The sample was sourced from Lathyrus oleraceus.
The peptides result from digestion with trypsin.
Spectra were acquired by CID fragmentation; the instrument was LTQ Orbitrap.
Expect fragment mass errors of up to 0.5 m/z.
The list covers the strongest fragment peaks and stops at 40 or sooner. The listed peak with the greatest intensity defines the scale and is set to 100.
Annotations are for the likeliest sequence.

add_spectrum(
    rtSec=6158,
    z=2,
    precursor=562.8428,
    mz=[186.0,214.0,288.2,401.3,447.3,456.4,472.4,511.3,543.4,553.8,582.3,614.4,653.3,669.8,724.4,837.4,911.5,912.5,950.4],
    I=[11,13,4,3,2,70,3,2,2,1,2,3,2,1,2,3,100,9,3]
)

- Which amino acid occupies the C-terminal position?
  R, that is, arginine.

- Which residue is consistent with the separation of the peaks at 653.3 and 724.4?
  The spacing of 71.1 matches alanine (A), whose residue mass is 71.0.

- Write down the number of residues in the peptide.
  Its length is 11 residues.

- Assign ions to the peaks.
  288.2 [y2+ +IR]; 401.3 [y3+ +L]; 472.4 [y4+ +A]; 543.4 [y5+ +A]; 614.4 [y6+ +A]; 911.5 [y9+ +PSL]; 456.4 [y9++]; 214.0 [b2+ +NV]; 511.3 [b5+ +PSL]; 582.3 [b6+ +A]; 653.3 [b7+ +A]; 724.4 [b8+ +A]; 837.4 [b9+ +L]; 950.4 [b10+ +I]; 186.0 [a2+]; 912.5 [y9+ isotope]

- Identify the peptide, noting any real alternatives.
  * NVPSLAAALIR [very high]

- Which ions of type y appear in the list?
  y2, y3, y4, y5, y6 and y9.

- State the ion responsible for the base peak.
  The peak at m/z 911.5 comes from y9+, that is, the last 9 residues (PSLAAALIR), charge 1+.

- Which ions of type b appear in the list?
  b2, b5, b6, b7, b8, b9 and b10.